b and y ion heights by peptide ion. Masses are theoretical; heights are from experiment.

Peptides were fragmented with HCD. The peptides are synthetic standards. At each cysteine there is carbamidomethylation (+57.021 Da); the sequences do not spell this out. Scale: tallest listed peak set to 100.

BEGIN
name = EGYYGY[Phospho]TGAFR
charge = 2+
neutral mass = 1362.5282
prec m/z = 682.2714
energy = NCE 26
mz	Height	label
175.119	5.0	y1
187.071	7.0	b2
322.187	6.0	y2
350.135	18.0	b3
393.224	2.0	y3
426.176	2.0	y7²⁺
450.246	10.0	y4
507.708	43.0	y8²⁺
513.198	2.0	b4
551.294	21.0	y5
589.239	11.0	y9²⁺
617.750	2.0	y10²⁺
794.323	18.0	y6
851.345	100.0	y7
1014.408	44.0	y8
1177.471	3.0	y9
1234.493	1.0	y10
END

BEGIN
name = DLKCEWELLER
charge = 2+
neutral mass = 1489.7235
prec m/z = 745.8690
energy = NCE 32
mz	Height	label
175.119	16.0	y1
229.118	2.0	b2
304.162	8.0	y2
357.213	3.0	b3
417.246	9.0	y3
517.244	12.0	b4
530.330	14.0	y4
567.766	2.0	y8²⁺
631.814	49.0	y9²⁺
646.286	6.0	b5
659.372	17.0	y5
688.356	16.0	y10²⁺
832.366	2.0	b6
845.452	38.0	y6
961.408	2.0	b7
974.494	39.0	y7
1074.492	2.0	b8
1134.525	100.0	y8
1262.620	10.0	y9
END

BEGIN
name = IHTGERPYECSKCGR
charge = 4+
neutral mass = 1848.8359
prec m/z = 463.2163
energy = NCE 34
mz	Height	label
175.119	20.0	y1
203.104	9.0	y5³⁺
232.140	13.0	y2
251.150	64.0	b2
260.637	7.0	y4²⁺
352.198	5.0	b3
384.168	15.0	y6²⁺
386.167	6.0	y9³⁺
392.171	100.0	y3
500.222	22.0	y12³⁺
520.266	37.0	y4
530.221	7.0	y8²⁺
533.905	96.0	y13³⁺
559.249	8.0	b14³⁺
578.747	29.0	y9²⁺
579.591	21.0	y14³⁺
607.298	31.0	y5
721.319	14.0	y11²⁺
749.830	52.0	y12²⁺
767.329	18.0	y6
800.354	36.0	y13²⁺
896.371	11.0	y7
1059.435	6.0	y8
END

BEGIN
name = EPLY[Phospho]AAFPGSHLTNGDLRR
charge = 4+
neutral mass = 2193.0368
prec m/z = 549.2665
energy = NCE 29
mz	Height	label
175.119	3.0	y1
222.656	33.0	y3²⁺
361.200	3.0	y9³⁺
390.211	1.0	y10³⁺
409.218	2.0	y11³⁺
416.225	5.0	y7²⁺
441.569	72.0	y12³⁺
444.304	1.0	y3
472.767	6.0	y8²⁺
490.592	28.0	y13³⁺
514.271	3.0	y14³⁺
537.950	7.0	y15³⁺
541.297	7.0	y9²⁺
584.813	5.0	y10²⁺
613.323	18.0	y11²⁺
618.960	4.0	y16³⁺
656.654	11.0	y17³⁺
661.850	100.0	y12²⁺
689.005	1.0	y18³⁺
725.291	4.0	b6
735.384	12.0	y13²⁺
770.903	8.0	y14²⁺
806.421	8.0	y15²⁺
872.359	2.0	b7
927.936	2.0	y16²⁺
END

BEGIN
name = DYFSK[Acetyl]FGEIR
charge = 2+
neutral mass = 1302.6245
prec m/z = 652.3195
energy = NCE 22
mz	Height	label
175.119	12.0	y1
279.098	43.0	b2
288.203	14.0	y2
396.224	2.0	y6²⁺
417.246	9.0	y3
426.166	24.0	b3
439.740	6.0	y7²⁺
474.267	34.0	y4
513.198	7.0	b4
513.274	100.0	y8²⁺
594.806	5.0	y9²⁺
621.336	58.0	y5
683.304	13.0	b5
791.441	20.0	y6
830.372	11.0	b6
878.473	63.0	y7
887.393	3.0	b7
1016.436	6.0	b8
1025.542	35.0	y8
1129.520	5.0	b9
END

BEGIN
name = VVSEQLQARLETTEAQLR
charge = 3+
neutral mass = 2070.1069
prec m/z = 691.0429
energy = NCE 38
mz	Height	label
175.119	20.0	y1
199.144	22.0	b2
286.176	3.0	b3
288.203	3.0	y2
416.262	2.0	y3
487.299	17.0	y4
608.836	4.0	y10²⁺
616.341	4.0	y5
644.354	8.0	y11²⁺
708.384	13.0	y12²⁺
717.389	5.0	y6
764.926	17.0	y13²⁺
818.437	12.0	y7
828.955	21.0	y14²⁺
893.476	12.0	y15²⁺
936.992	100.0	y16²⁺
947.479	8.0	y8
986.527	11.0	y17²⁺
1060.563	8.0	y9
END